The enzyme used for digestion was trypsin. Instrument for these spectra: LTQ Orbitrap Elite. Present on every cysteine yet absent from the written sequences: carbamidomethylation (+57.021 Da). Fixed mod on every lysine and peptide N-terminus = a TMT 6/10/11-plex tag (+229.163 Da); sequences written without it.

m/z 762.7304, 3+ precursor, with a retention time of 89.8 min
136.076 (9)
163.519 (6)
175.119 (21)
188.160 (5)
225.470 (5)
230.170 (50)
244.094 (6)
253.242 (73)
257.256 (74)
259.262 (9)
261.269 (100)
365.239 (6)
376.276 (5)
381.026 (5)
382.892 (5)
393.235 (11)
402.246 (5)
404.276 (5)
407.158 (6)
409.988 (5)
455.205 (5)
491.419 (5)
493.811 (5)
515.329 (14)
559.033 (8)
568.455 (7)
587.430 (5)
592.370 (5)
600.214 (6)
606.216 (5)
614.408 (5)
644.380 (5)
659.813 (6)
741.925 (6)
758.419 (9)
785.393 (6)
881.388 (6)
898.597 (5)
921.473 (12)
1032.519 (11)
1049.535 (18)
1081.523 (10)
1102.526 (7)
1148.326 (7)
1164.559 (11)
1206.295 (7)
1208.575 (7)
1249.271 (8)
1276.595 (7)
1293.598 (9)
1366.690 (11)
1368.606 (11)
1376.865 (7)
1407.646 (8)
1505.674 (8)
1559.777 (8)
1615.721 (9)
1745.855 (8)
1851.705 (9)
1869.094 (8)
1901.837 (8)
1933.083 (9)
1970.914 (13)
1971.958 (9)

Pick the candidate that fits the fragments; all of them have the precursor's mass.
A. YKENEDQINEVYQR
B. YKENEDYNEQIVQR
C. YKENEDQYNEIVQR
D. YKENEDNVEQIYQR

YKENEDQYNEIVQR, option C. Matched fragment ions of the b and y series: 7 for A, 8 for B, 11 for C and 6 for D.

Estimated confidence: 99%
Explained peaks:
* 136.076 = Y immonium
* 175.119 = y(1)
* 230.170 = whole tag
* 365.239 = a(1)
* 393.235 = b(1)
* 402.246 = y(3)
* 407.158 = int(DQY)
* 515.329 = y(4)
* 644.380 = y(5)
* 758.419 = y(6)
* 921.473 = y(7)
* 1032.519 = y(8)-NH3
* 1049.535 = y(8)
* 1164.559 = y(9)
* 1276.595 = y(10)-NH3
* 1293.598 = y(10)
* 1407.646 = y(11)